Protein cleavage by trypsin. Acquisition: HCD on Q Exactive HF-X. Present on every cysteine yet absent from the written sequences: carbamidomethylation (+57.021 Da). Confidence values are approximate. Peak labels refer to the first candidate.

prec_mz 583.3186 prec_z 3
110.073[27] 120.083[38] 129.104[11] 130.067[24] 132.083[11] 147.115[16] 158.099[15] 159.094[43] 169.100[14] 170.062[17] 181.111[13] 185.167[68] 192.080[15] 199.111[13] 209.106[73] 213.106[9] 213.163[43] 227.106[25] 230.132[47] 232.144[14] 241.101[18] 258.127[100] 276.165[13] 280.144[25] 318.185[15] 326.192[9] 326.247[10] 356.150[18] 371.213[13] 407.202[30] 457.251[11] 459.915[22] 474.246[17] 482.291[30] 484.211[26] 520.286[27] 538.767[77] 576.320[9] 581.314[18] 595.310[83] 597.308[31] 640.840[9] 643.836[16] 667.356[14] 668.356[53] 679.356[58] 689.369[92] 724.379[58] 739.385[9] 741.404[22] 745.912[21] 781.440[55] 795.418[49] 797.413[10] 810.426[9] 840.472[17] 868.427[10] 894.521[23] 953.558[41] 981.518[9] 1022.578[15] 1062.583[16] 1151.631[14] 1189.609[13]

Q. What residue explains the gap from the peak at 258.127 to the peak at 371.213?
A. That is a gap of 113.086, so it matches leucine or isoleucine (L/I) (residue mass 113.084).

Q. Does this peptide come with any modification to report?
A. Nope.

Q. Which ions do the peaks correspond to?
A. y2 +GR at 232.144, y4 +HL at 482.291, y6 +AD at 668.356, y7 +L at 781.440, y8 +I at 894.521, y9 +Q at 1022.578, y10++ +E at 576.320, y11++ +E at 640.840, y12++ +P at 689.369, y12+++ at 459.915, y13++ +L at 745.912, b2 +WA at 258.127, b3 +L at 371.213, b5 +PE at 597.308, b10 at 1151.631, b9-H2O at 1062.583, a2 at 230.132, internal-PEE at 356.150, internal-PEEQ at 484.211, imm. H at 110.073, imm. W at 159.094

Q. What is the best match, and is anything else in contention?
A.
1. WALPEEQILADHLGR (99%)